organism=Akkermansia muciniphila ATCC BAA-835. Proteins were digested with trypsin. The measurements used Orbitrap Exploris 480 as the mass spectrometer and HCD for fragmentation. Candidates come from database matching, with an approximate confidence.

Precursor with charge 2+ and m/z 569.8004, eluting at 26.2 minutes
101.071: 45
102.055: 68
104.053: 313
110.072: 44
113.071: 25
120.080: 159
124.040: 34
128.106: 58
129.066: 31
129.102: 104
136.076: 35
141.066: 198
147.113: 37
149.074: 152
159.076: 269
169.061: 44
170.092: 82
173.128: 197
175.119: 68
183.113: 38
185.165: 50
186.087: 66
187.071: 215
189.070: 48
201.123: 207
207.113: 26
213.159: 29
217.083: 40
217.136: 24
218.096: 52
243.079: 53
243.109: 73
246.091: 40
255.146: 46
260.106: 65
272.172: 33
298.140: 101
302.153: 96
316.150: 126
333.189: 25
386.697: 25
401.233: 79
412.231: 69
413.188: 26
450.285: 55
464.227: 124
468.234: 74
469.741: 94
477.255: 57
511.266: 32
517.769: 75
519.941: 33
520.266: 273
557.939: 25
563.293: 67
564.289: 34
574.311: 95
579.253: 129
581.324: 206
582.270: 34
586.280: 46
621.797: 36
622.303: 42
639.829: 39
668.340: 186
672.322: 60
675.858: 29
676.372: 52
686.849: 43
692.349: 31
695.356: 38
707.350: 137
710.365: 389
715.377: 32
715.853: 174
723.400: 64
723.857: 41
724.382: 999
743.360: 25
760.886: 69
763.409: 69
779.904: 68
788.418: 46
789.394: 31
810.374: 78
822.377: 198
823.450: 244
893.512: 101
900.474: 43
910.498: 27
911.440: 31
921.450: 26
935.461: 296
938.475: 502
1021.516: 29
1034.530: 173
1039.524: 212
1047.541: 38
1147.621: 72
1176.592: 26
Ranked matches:
* VTDIEMFRK (prob. 0.99)
Mods: none; Theoretical neutral mass: 1137.5852 Da; Bond coverage: 7 of 8; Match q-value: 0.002; Taxon: Akkermansia muciniphila; Precursor neutral mass: 1137.586 Da; Residues the ladder does not order: F7-R8
Ions assigned: y1 +K = 147.113, y3 +FR = 450.285, y4 +M = 581.324, y5 +E = 710.365, y6 +I = 823.450, y6 2+ = 412.231, y7 +D = 938.475, y7 2+ = 469.741, y8 +T = 1039.524, y8 2+ = 520.266, b2 +VT = 201.123, b3 +D = 316.150, y1-H2O = 129.102, y5-H2O = 692.349, y7-NH3 = 921.450, y8-H2O = 1021.516, y8-H2O 2+ = 511.266, b2-H2O = 183.113, b3-H2O = 298.140, a2 = 173.128, E immonium = 102.055, M immonium = 104.053, F immonium = 120.080